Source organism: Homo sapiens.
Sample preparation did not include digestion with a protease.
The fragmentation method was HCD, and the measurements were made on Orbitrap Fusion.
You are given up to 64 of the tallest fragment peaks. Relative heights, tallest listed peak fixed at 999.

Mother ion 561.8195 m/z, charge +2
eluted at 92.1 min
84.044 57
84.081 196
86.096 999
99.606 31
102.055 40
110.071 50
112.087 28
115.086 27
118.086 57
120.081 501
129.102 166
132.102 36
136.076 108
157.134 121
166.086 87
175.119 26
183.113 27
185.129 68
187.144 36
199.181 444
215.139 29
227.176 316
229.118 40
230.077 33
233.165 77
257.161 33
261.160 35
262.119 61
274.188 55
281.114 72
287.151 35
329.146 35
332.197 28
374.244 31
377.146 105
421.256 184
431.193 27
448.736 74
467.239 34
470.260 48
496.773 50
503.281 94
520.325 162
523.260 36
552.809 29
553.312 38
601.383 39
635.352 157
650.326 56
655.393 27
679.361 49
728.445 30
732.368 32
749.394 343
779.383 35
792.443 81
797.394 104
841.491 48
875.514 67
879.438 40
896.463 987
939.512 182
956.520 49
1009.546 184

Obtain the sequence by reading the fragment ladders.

A precursor at m/z 561.8195 with charge 2+ means a neutral mass of 1121.624 Da.

y ladder (C-terminus first), start = water + proton (19.018):
y1 118.086: +99.068 = V
y2 274.188: +156.102 = R
y3 421.256: +147.068 = F
y4 520.325: +99.069 = V
y5 635.352: +115.027 = D
y6 749.394: +114.042 = N
y7 896.463: +147.069 = F
y8 1009.546: +113.083 = L/I
Delta (MH+ - last y): 113.09 = L/I

b series, reading in from the N-terminus, initial value a proton (1.007):
b2 227.176: +226.169 = possibly L/I + L/I
b3 374.244: +147.068 = F

Record: peptide ILFNDVFRV, matched; mass 1121.623 Da, calculated. The mass differences alone cannot distinguish L from I.

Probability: 0.99
Peak assignments:
86.096 → immonium L/I
896.463 → y7
120.081 → immonium F
199.181 → a2
749.394 → y6
227.176 → b2
1009.546 → y8
421.256 → y3
520.325 → y4
635.352 → y5
377.146 → FND internal
503.281 → b8^2+
233.165 → LF-CO internal
448.736 → y7^2+
262.119 → FN internal
118.086 → y1
274.188 → y2
879.438 → y7-NH3
553.312 → precursor-H2O^2+ iso1
261.160 → LF internal
329.146 → NDV internal
257.161 → y2-NH3
230.077 → ND internal
732.368 → y6-NH3
374.244 → b3
552.809 → precursor-H2O^2+
112.087 → immonium R-NH3
Probable second peptide in the scan: ALFIRPFM[Oxidation]L/2 at m/z 562.32, with y1 132.102, b2 185.129, b3 332.197, y4 523.260, b5 601.383, y5 679.361, y6 792.443, y7 939.512